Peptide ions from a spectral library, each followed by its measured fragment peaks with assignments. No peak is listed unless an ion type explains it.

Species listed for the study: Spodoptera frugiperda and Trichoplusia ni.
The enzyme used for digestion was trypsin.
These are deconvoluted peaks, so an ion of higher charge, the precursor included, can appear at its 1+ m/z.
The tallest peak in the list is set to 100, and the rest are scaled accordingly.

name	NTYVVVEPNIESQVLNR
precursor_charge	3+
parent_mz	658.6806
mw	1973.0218
(136.075,31) "imm Y"
(175.120,11) "y1"
(188.103,13) "a2"
(189.087,7) "internal ES-CO"
(199.144,7) "internal VV"
(212.103,24) "internal PN"
(216.098,26) "b2"
(217.082,29) "internal ES"
(227.102,7) "internal EP"
(289.161,8) "y2"
(325.188,7) "internal PNI"
(379.162,23) "b3"
(402.248,21) "y3"
(478.228,20) "b4"
(501.318,10) "y4"
(577.299,10) "b5"
(585.315,12) "y10^2"
(629.376,7) "y5"
(699.384,10) "y12^2"
(716.409,95) "y6"
(827.431,24) "y7-H2O"
(828.430,85) "y7-NH3"
(845.448,100) "y7"
(958.523,35) "y8"
(1169.634,43) "y10"
END
Reliability: secure, 99%

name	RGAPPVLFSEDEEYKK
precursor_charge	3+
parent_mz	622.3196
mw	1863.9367
(120.081,33) "imm F"
(129.102,7) "y1-H2O"
(136.076,4) "imm Y"
(147.113,6) "y1"
(240.140,8) "b5^2"
(285.167,23) "b3"
(382.220,16) "b4"
(438.272,7) "y3"
(550.349,25) "a6"
(578.342,100) "b6"
(663.434,18) "a7"
(691.426,57) "b7"
(811.381,12) "y6"
(838.494,5) "b8"
(940.426,12) "y7"
(1027.466,32) "y8"
END
Reliability: secure, 99%

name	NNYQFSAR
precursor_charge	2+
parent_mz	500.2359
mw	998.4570
(136.076,19) "imm Y"
(212.066,23) "b2-NH3"
(229.093,27) "b2"
(333.189,18) "y3"
(480.259,66) "y4"
(608.311,100) "y5"
(771.379,90) "y6"
END
Reliability: secure, 99%